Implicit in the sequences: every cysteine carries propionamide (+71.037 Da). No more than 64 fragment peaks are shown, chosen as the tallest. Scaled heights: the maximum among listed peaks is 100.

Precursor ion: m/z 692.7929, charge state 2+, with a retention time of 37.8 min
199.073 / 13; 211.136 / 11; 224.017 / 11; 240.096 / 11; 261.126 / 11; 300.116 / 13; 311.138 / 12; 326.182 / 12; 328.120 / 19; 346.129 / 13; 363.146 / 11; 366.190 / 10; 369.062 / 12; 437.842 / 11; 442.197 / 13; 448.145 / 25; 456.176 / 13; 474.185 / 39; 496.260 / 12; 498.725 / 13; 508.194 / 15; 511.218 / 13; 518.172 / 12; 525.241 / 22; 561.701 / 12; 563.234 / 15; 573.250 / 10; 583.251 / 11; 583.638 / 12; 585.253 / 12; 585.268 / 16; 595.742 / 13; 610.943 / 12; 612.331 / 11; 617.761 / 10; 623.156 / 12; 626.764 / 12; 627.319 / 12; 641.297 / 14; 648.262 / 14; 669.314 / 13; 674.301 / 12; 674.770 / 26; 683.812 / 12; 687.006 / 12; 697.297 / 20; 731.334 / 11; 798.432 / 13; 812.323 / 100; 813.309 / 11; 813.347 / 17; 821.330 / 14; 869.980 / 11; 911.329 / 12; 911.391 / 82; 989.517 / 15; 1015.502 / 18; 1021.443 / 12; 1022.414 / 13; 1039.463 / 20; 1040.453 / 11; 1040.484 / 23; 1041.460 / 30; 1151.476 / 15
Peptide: DTEQVDNW(+15.99)M(+15.99)SK, probability 0.75
Measured neutral mass: 1383.571 Da
Explained peaks: 199.073 = b2-H2O; 328.120 = b3-H2O; 346.129 = b3; 456.176 = b4-H2O; 474.185 = b4; 511.218 = y8-H2O++; 573.250 = b5; 583.251 = y4; 626.764 = y10-NH3++; 697.297 = y5; 812.323 = y6; 911.391 = y7; 1021.443 = y8-H2O; 1022.414 = y8-NH3; 1039.463 = y8; 1151.476 = y9-NH3

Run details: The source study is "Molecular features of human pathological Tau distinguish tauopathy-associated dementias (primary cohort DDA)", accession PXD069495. The sample is from Homo sapiens. Experimental condition: material: cerebral cortex; clinical group: Alzheimer disease; extract: sarkosyl-insoluble fraction. Proteins were subjected to digestion with trypsin. Acquired on timsTOF Pro.